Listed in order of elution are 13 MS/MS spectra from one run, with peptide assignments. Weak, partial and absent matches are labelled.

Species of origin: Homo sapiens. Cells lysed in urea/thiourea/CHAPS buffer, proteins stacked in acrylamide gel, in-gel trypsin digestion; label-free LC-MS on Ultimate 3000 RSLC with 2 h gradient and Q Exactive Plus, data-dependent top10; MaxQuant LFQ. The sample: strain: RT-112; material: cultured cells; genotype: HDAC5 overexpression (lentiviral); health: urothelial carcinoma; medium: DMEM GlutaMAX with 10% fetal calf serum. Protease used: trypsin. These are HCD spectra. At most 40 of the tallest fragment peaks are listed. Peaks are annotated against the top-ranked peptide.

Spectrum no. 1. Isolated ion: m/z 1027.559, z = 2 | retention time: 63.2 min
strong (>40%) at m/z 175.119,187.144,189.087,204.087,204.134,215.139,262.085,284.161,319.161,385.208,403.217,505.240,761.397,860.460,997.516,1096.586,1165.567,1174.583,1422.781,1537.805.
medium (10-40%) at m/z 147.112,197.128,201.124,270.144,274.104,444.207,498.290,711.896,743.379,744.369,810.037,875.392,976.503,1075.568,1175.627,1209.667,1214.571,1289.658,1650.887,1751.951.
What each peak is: 147.112 y1 +K, 204.134 y2 +G, 319.161 y3 +D, 505.240 y4 +W, 761.397 y6 +QK, 860.460 y7 +V, 997.516 y8 +H, 1096.586 y9 +V, 1209.667 y10 +L, 1422.781 y13 +GGV, 711.896 y13^2, 1537.805 y14 +D, 1650.887 y15 +L, 1751.951 y16 +T, 189.087 b2 +ST, 403.217 b4 +IT, 743.379 y6-H2O, 744.369 y6-NH3, 284.161 b3-H2O, 385.208 b4-H2O, 498.290 b5-H2O, 1175.627 b12-H2O, 187.144 internal TI-CO, 197.128 internal TI-H2O, 215.139 internal TI
Proposed sequence: STITLDGGVLVHVQKWDGK via the M+1 peak (0.99)
Theoretical neutral mass: 2052.1004 Da
Intensity explained: 69%
Bond coverage: 14 of 18
Organism: Homo sapiens
Precursor neutral mass: 2053.103 Da (M+1 peak)

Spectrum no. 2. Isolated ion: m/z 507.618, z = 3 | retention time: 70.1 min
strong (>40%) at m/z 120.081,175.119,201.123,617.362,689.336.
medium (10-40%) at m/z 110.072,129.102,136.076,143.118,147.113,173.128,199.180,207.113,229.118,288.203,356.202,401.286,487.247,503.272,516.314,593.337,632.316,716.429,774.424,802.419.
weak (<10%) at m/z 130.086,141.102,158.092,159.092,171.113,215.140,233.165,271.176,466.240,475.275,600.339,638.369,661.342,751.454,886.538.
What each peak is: 175.119 y1 +R, 593.337 y5, 487.247 b3 +[+57.0215]-RLC[+57.0215], 600.339 b4 +L, 158.092 y1-NH3, 120.081 immonium F
Proposed sequence: [+57.0215]-RLC[+57.0215]LQSIAFISR (0.35)
Precursor neutral mass: 1519.832 Da

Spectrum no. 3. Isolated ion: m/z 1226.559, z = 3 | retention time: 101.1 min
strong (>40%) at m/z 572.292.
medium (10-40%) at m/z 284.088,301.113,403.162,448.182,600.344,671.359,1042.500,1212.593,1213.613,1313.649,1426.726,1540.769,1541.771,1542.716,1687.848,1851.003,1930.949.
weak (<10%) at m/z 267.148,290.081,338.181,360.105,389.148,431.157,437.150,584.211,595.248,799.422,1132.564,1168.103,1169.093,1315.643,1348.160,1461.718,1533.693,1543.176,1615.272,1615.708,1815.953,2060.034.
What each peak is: 338.181 y2 +YR, 572.292 y4 +PH, 671.359 y5 +V, 799.422 y6 +Q, 1042.500 y8 +NE, 1212.593 y10 +GL, 1313.649 y11 +T, 1426.726 y12 +L, 1540.769 y13 +N, 1687.848 y14 +F, 1815.953 y15 +K, 1930.949 y16 +D, 1168.103 y19^2 +YIQ, 1461.718 y24^2, 1615.272 y26^2 +FC[+57.0215], 301.113 b3 +GNE, 448.182 b4 +F, 595.248 b5 +F, 284.088 b3-NH3, 431.157 b4-NH3, 290.081 internal C[+57.0215]E, 360.105 internal DED, 389.148 internal C[+57.0215]EV, 437.150 internal FC[+57.0215]E, 584.211 internal EFFC[+57.0215], 1541.771 y13 M+1
Proposed sequence: GNEFFC[+57.0215]EVDEDYIQDKFNLTGLNEQVPHYR via the M+1 peak (0.85)
Theoretical neutral mass: 3675.6576 Da
Intensity explained: 77%
Bond coverage: 17 of 29
Organism: Homo sapiens
Precursor neutral mass: 3676.655 Da (M+1 peak)

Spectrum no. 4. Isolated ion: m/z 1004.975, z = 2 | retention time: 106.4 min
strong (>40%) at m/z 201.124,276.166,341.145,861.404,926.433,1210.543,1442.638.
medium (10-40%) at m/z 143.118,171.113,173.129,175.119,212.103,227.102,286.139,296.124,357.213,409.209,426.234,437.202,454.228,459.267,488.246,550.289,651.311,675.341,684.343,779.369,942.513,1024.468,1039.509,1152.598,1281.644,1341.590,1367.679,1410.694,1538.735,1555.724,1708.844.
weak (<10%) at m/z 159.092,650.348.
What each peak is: 175.119 y1 +R, 459.267 y4 +ANV, 675.341 y6 +SE, 861.404 y8 +GE, 1341.590 y11 +M[+15.9949]WF, 1442.638 y12 +T, 1555.724 y13 +L, 212.103 b2 +[+57.0215]-GP, 341.145 b3 +E, 454.228 b4 +L, 650.348 b6-H2O, 426.234 a4, 159.092 immonium W
Proposed sequence: [+57.0215]-GPELLTM[+15.9949]WFGESEANVR (0.35); or [+57.0215]-GPELLTMW[+15.9949]FGESEANVR (0.25)
Too few site-determining ions to place the modification firmly.
Precursor neutral mass: 2007.935 Da

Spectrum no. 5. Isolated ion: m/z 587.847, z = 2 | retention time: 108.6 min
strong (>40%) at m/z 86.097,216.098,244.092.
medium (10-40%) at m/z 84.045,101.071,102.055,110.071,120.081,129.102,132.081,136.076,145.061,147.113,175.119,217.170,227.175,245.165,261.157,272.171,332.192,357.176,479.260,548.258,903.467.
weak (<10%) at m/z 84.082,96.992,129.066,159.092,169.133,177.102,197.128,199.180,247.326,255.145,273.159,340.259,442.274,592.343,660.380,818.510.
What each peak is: 147.113 y1 +K, 261.157 y2 +N, 332.192 y3 +A, 479.260 y4 +F, 592.343 y5 +I, 818.510 y7 +LL, 244.092 b2 +[+57.0215]-DA, 357.176 b3 +L, 129.102 y1-H2O, 145.061 a1, 216.098 a2, 199.180 internal LL-CO, 227.175 internal LL, 340.259 internal LLL, 84.082 immonium K-NH3, 86.097 immonium L/I, 120.081 immonium F
Proposed sequence: [+57.0215]-DALLLIFANK (0.35); or [+57.0215]-DAIILIFANK (0.35)
The I/L forms fit the peaks equally well.
Precursor neutral mass: 1173.679 Da

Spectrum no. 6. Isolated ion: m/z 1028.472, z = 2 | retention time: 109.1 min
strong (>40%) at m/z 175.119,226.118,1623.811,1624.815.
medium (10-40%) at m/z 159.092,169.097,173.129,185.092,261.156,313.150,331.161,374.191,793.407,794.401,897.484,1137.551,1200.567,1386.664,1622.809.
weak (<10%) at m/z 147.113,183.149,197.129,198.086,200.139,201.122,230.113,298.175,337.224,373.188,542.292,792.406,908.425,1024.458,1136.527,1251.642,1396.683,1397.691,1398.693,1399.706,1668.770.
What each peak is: 175.119 y1 +R, 897.484 y7, 1200.567 y10 +GMN[+0.9840], 1386.664 y11 +W, 1668.770 y14 +GPQ, 159.092 immonium W
Proposed sequence: NSWGPQWGMN[+0.9840]GYFLIER (0.75)
Precursor neutral mass: 2054.929 Da

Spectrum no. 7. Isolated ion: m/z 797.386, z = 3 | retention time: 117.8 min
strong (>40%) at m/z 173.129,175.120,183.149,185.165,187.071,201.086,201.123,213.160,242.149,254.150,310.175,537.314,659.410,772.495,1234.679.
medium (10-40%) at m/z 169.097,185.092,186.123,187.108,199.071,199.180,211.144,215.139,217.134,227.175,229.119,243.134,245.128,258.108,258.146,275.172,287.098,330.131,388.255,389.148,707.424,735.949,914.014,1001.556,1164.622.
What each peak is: 275.172 y2 +QK, 388.255 y3 +L, 659.410 y6 +GTL, 772.495 y7 +L, 187.071 b2 +GE, 258.108 b3 +A, 258.146 y2-NH3, 330.131 internal EAE
Proposed sequence: GEAEAEAEEWEAESVLGTLLQK via the M+1 peak (0.90)
Theoretical neutral mass: 2388.1333 Da
Intensity explained: 24%
Bond coverage: 6 of 21
Organism: Homo sapiens
Precursor neutral mass: 2389.136 Da (M+1 peak)

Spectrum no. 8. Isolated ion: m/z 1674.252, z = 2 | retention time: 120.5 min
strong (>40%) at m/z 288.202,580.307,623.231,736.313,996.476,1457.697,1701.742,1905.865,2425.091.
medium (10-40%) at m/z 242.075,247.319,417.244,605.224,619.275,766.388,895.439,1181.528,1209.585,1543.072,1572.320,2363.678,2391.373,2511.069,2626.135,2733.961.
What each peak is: 288.202 y2 +LR, 417.244 y3 +E, 580.307 y4 +Y, 766.388 y5 +W, 895.439 y6 +E, 996.476 y7 +T, 1209.585 y10 +GGV, 1457.697 y12 +FT, 1905.865 y16, 2511.069 y23
Proposed sequence: VNGSYEALSGGSTSEGFEDFTGGVTEWYELR via the M+3 peak (0.70); or VN[+0.9840]GSYEALSGGSTSEGFEDFTGGVTEWYELR via the M+2 peak (0.20)
Deamidation and a 13C precursor both add about 1 Da.
Organism: Homo sapiens
Precursor neutral mass: 3346.489 Da (M+3 peak)

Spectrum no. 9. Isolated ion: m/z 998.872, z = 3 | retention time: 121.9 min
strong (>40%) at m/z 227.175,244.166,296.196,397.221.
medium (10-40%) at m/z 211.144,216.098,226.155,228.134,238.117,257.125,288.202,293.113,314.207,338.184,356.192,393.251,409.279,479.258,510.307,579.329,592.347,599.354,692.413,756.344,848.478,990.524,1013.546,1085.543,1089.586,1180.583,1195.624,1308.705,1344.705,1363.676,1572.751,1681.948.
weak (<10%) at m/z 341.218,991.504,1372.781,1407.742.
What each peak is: 244.166 y2 +PK, 599.354 y5 +QQV, 990.524 y8 +YEV, 1089.586 y9 +V, 1363.676 y11 +NC[+57.0215], 1085.543 y19^2, 227.175 b2 +IL, 314.207 b3 +S, 226.155 y2-H2O, 296.196 b3-H2O, 409.279 b4-H2O, 211.144 internal IP, 216.098 internal SQ, 228.134 internal NL, 257.125 internal QQ, 293.113 internal YE, 356.192 internal VQQ, 397.221 internal PIW, 479.258 internal PPNLG, 510.307 internal IPIW, 592.347 internal PPNLGI
Proposed sequence: ILSIPIWPPNLGISQNC[+57.0215]VYEVQQVPK via the M+2 peak (0.90)
Theoretical neutral mass: 2991.5892 Da
Intensity explained: 69%
Bond coverage: 8 of 25
Organism: Homo sapiens
Precursor neutral mass: 2993.594 Da (M+2 peak)

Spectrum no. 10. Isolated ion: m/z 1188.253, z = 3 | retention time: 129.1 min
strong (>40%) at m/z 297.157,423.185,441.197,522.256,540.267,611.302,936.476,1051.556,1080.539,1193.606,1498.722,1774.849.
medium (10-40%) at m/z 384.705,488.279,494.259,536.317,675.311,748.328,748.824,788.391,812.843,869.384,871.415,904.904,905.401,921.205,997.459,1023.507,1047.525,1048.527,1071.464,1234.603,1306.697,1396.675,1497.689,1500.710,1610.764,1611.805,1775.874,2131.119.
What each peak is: 488.279 y4, 936.476 y8, 1023.507 y9 +S, 1080.539 y10 +G, 1193.606 y11 +I, 1306.697 y12 +L, 748.328 b13^2, 812.843 b14^2 +E, 869.384 b15^2 +L, 904.904 b16^2 +A, 1498.722 y28-NH3^2, 748.824 b13^2 M+1, 905.401 b16^2 M+1
Proposed sequence: RFPFATDNDSTNEELAIAYVLIGSGLYDEAIR via the M+2 peak (0.85)
Theoretical neutral mass: 3559.7471 Da
Intensity explained: 35%
Bond coverage: 10 of 31
Organism: Homo sapiens
Precursor neutral mass: 3561.737 Da (M+2 peak)

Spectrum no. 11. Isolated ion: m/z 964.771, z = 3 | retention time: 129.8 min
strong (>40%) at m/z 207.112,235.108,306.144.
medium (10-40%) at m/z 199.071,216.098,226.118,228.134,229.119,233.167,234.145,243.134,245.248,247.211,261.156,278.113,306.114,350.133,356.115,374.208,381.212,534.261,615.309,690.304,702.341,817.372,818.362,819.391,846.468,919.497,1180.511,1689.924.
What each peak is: 234.145 y2 +SK, 381.212 y3 +F, 615.309 y5 +SF, 702.341 y6 +S, 817.372 y7 +D, 1180.511 y10 +DTF, 235.108 b2 +SF, 306.144 b3 +A, 207.112 a2, 243.134 internal LE, 350.133 internal FDS
Proposed sequence: SFAFPSFLEEDVVDGADTFDSSFFSK via the M+1 peak (0.90)
Theoretical neutral mass: 2890.2861 Da
Intensity explained: 59%
Bond coverage: 8 of 25
Organism: Homo sapiens
Precursor neutral mass: 2891.291 Da (M+1 peak)

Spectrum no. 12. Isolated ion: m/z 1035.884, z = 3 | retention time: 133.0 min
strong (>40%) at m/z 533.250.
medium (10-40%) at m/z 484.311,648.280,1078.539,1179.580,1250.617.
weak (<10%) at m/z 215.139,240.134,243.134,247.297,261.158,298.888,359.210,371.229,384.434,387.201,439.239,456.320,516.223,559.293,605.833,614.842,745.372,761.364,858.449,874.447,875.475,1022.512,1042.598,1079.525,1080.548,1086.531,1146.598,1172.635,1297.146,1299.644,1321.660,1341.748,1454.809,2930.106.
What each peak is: 533.250 y4, 648.280 y5 +D, 761.364 y6 +L, 874.447 y7 +L, 1078.539 y9 +GF, 1179.580 y10 +T, 1250.617 y11 +A, 1321.660 y12 +A, 371.229 b3 +KEL, 484.311 b4 +I, 1042.598 b10, 614.842 b11^2 +W, 1341.748 b12 +L, 516.223 y4-NH3, 1022.512 y18-H2O^2, 240.134 b2-H2O, 605.833 b11-H2O^2, 456.320 a4, 215.139 internal EL-CO, 243.134 internal EL, 387.201 internal PAAF
Proposed sequence: KELIPAAFATWLLEAQAATGFLLDPC[+57.0215]TR via the M+2 peak (0.85)
Theoretical neutral mass: 3102.6212 Da
Intensity explained: 83%
Bond coverage: 13 of 27
Organism: Homo sapiens
Precursor neutral mass: 3104.630 Da (M+2 peak)

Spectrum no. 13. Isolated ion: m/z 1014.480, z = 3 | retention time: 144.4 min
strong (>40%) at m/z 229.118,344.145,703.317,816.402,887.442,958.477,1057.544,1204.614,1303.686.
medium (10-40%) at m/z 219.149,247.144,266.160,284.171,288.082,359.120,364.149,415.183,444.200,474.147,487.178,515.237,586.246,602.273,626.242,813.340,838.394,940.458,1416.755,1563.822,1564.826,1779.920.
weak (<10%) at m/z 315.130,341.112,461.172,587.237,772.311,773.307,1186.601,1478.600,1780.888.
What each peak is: 284.171 y2 +HK, 444.200 y3 +C[+57.0215], 515.237 y4 +A, 602.273 y5 +S, 703.317 y6 +T, 816.402 y7 +I, 887.442 y8 +A, 958.477 y9 +A, 1057.544 y10 +V, 1204.614 y11 +F, 1303.686 y12 +V, 1416.755 y13 +I, 1563.822 y14 +F, 1779.920 y16 +SE, 229.118 b2 +DL, 344.145 b3 +D, 415.183 b4 +A, 587.237 b6 +N[+0.9840]G, 773.307 b8 +DA, 1478.600 b14, 266.160 y2-H2O, 940.458 y9-H2O, 1186.601 y11-H2O, 219.149 internal VF-CO, 247.144 internal VF, 288.082 internal N[+0.9840]GD, 315.130 internal DAQ, 359.120 internal DAN[+0.9840]G, 364.149 internal FSE, 1564.826 y14 M+1
Proposed sequence: DLDAN[+0.9840]GDAQVDFSEFIVFVAAITSAC[+57.0215]HK (0.20); or DLDANGDAQVDFSEFIVFVAAITSAC[+57.0215]HK via the M+1 peak (0.20); or DLDANGDAQ[+0.9840]VDFSEFIVFVAAITSAC[+57.0215]HK (0.10)
Precursor neutral mass: 3040.418 Da